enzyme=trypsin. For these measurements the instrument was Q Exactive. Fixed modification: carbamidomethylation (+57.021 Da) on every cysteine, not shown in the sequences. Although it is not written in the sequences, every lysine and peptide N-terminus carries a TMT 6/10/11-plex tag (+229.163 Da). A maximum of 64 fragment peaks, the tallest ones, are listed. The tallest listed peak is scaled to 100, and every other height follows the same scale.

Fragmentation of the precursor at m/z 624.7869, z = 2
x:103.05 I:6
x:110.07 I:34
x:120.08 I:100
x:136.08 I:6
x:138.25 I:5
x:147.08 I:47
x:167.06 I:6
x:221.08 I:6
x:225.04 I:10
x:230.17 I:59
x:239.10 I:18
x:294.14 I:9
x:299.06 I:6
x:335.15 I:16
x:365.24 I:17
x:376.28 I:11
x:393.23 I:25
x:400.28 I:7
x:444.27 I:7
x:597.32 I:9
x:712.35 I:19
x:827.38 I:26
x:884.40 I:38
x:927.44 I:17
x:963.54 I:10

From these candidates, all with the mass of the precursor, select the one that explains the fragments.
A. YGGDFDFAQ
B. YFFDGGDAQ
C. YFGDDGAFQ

Answer C: YFGDDGAFQ. b and y ions matched in the spectrum: 3 for A, 2 for B and 7 for C.

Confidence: high
Labelled peaks: 120.08 is immonium F, 136.08 is immonium Y, 147.08 is y1, 230.17 is cleaved tag, 294.14 is y2, 365.24 is a1, 393.23 is b1, 597.32 is b3, 712.35 is b4, 827.38 is b5, 884.40 is b6